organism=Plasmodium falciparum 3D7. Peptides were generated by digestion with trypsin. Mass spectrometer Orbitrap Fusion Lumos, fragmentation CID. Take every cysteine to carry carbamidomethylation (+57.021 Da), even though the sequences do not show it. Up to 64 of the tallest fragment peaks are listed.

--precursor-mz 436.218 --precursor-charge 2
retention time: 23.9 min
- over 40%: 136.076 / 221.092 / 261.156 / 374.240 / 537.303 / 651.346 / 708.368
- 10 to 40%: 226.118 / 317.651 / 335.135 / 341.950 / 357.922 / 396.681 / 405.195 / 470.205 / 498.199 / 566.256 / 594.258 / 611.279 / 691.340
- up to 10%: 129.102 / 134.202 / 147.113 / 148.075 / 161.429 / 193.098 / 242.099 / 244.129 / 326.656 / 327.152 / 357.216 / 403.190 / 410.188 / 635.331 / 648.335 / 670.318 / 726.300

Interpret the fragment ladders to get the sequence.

The neutral mass calculated from the precursor m/z 436.218 and charge 2+ is 870.421 Da.

Take water plus a proton (19.018) as the start and read the y series from the C-terminus:
y1 147.113: +128.095 = K
y2 261.156: +114.043 = N
y3 374.240: +113.084 = L/I
y4 537.303: +163.063 = Y
y5 651.346: +114.043 = N
y6 708.368: +57.022 = G
Remaining mass between the last y ion and MH+: 163.06 = Y

From the N-terminus, the b series, with one proton (1.007) as its origin:
b2 221.092: +220.085 = possibly G + Y (order not shown)
b3 335.135: +114.043 = N
b4 498.199: +163.064 = Y
b5 611.279: +113.080 = L/I
Remaining mass between the last b ion and MH+ - H2O: 242.14 = possibly E + L/I, or K + N (order not shown)

The sequence assigned to this spectrum is YGNYINK, and its computed mass is 870.424 Da. The steps do not tell L from I, so the letters chosen there are not shown by the ladders.

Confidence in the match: 0.99
Ions assigned: 147.113 (y1 +K) | 261.156 (y2 +N) | 374.240 (y3 +I) | 537.303 (y4 +Y) | 651.346 (y5 +N) | 708.368 (y6 +G) | 221.092 (b2 +YG) | 335.135 (b3 +N) | 498.199 (b4 +Y) | 611.279 (b5 +I) | 129.102 (y1-H2O) | 244.129 (y2-NH3) | 357.216 (y3-NH3) | 691.340 (y6-NH3) | 594.258 (b5-NH3) | 193.098 (a2) | 470.205 (a4) | 136.076 (imm(Y))